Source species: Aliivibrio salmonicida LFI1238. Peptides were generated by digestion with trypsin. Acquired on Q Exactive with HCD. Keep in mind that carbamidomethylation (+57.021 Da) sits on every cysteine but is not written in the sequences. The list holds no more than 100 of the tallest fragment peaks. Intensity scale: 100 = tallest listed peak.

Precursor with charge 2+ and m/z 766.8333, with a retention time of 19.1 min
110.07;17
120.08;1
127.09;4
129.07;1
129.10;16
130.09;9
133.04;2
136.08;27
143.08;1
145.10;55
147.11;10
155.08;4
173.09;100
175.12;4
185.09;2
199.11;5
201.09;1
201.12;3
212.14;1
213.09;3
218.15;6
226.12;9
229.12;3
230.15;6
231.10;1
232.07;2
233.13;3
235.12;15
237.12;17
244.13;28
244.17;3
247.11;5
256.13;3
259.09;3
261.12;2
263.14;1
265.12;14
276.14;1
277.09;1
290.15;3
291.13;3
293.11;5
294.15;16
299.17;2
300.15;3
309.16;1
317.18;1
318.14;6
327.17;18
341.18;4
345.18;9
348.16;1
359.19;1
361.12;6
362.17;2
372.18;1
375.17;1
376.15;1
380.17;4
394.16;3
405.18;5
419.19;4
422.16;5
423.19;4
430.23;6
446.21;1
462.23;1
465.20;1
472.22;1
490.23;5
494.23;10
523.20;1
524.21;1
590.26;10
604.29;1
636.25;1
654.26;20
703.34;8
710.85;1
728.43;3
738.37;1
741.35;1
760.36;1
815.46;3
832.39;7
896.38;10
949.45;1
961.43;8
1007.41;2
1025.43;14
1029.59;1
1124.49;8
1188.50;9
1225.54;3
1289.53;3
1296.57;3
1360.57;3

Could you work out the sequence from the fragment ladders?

The neutral mass calculated from the precursor m/z 766.8333 and charge 2+ is 1531.652 Da.

y ladder, read from the C-terminal end, beginning with water plus a proton (19.018):
y1 147.11: +128.09 = K
y2 294.15: +147.04 = M(+15.99)
y3 423.19: +129.04 = E
y4 494.23: +71.04 = A
y5 654.26: +160.03 = C(+57.02)
y7 896.38: +242.12 = a mass that would fit E + L/I, or K + N, or N + Q
y8 1025.43: +129.05 = E
y9 1188.50: +163.07 = Y
y10 1289.53: +101.03 = T
y11 1360.57: +71.04 = A
Spacing between the final y ion and MH+: 172.09 = a mass that would fit A + T

The b series goes from the N-terminus, and its starting value is a proton (1.007):
b2 173.09: +172.08 = a mass that would fit A + T
b3 244.13: +71.04 = A
b4 345.18: +101.05 = T

These steps get as far as <172.08>ATYE<242.12>CAEM(+15.99)K, leaving the gaps open.

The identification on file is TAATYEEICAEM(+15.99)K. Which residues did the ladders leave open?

172.08 = TA (calculated 172.085)
242.12 = EI (calculated 242.127)
The whole peptide comes to 1531.653 Da, against 1531.652 measured.

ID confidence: almost certain
Annotation:
- y1, 147.11
- y2, 294.15
- y3, 423.19
- y4, 494.23
- y5, 654.26
- y7, 896.38
- y8, 1025.43
- y9, 1188.50
- y10, 1289.53
- y11, 1360.57
- b2, 173.09
- b3, 244.13
- b4, 345.18
- y1-H2O, 129.10
- y1-NH3, 130.09
- y2-CH4SO, 230.15
- y2-H2O, 276.14
- y3-CH4SO, 359.19
- y3-H2O, 405.18
- y4-CH4SO, 430.23
- y5-CH4SO, 590.26
- y5-H2O, 636.25
- y6-CH4SO, 703.34
- y6-H2O^2+, 375.17
- y7-CH4SO, 832.39
- y8-CH4SO, 961.43
- y8-H2O, 1007.41
- y9-CH4SO, 1124.49
- y10-CH4SO, 1225.54
- y11-CH4SO, 1296.57
- b2-H2O, 155.08
- b3-H2O, 226.12
- b4-H2O, 327.17
- b5-H2O, 490.23
- a2, 145.10
- a4, 317.18
- int(AA), 143.08
- int(AE), 201.09
- int(EE-CO), 231.10
- int(CA), 232.07
- int(TY-CO), 237.12
- int(TY-H2O), 247.11
- int(EE), 259.09
- int(TY), 265.12
- int(EM(+15.99)), 277.09
- int(YE), 293.11
- int(CAE), 361.12
- int(EEI), 372.18
- int(TYE-H2O), 376.15
- int(TYE), 394.16
- int(YEE), 422.16
- int(ATYE), 465.20
- int(TYEE), 523.20
- immonium C(cam), 133.04
- immonium Y, 136.08